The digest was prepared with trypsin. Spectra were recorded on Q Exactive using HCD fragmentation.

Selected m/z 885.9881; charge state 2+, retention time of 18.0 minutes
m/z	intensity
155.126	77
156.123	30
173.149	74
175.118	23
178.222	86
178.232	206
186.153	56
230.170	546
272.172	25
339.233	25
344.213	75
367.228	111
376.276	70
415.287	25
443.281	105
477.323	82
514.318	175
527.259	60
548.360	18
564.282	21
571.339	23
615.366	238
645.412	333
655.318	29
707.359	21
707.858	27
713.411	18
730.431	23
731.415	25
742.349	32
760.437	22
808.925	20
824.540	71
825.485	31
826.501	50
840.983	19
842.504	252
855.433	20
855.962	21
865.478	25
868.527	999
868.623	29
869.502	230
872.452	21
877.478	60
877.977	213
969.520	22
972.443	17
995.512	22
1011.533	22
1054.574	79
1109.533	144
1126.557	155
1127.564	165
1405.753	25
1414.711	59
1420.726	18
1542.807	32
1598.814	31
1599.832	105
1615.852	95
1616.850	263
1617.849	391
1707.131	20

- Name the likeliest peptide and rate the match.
  [TMT6plex]-HC[Carbamidomethyl]QSLRDPATK[TMT6plex] [almost certain]

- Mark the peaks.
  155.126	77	unknown
156.123	30	unknown
173.149	74	unknown
175.118	23	unknown
178.222	86	unknown
178.232	206	unknown
186.153	56	unknown
230.170	546	intact tag
272.172	25	unknown
339.233	25	a1
344.213	75	unknown
367.228	111	b1
376.276	70	y1
415.287	25	unknown
443.281	105	unknown
477.323	82	y2
514.318	175	unknown
527.259	60	b2
548.360	18	y3
564.282	21	unknown
571.339	23	unknown
615.366	238	unknown
645.412	333	y4
655.318	29	b3
707.359	21	unknown
707.858	27	unknown
713.411	18	unknown
730.431	23	unknown
731.415	25	unknown
742.349	32	b4
760.437	22	y5
808.925	20	unknown
824.540	71	unknown
825.485	31	unknown
826.501	50	unknown
840.983	19	unknown
842.504	252	unknown
855.433	20	b5
855.962	21	unknown
865.478	25	unknown
868.527	999	unknown
868.623	29	unknown
869.502	230	unknown
872.452	21	unknown
877.478	60	precursor-NH3++
877.977	213	unknown
969.520	22	unknown
972.443	17	unknown
995.512	22	unknown
1011.533	22	b6
1054.574	79	unknown
1109.533	144	b7-NH3
1126.557	155	b7
1127.564	165	b7 isotope
1405.753	25	unknown
1414.711	59	unknown
1420.726	18	unknown
1542.807	32	unknown
1598.814	31	unknown
1599.832	105	unknown
1615.852	95	unknown
1616.850	263	unknown
1617.849	391	unknown
1707.131	20	unknown

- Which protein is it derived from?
  Katanin p60 ATPase-containing subunit A-like 1 (Katnal1, Q5XIK7), residues 39 to 49.

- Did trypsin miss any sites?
  Number missed: 1, directly after R6.

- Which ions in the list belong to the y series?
  y1, y2, y3, y4 and y5.

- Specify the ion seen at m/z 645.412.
  The identity of the m/z 645.412 peak is y4: the last 4 residues (PATK), charge 1+.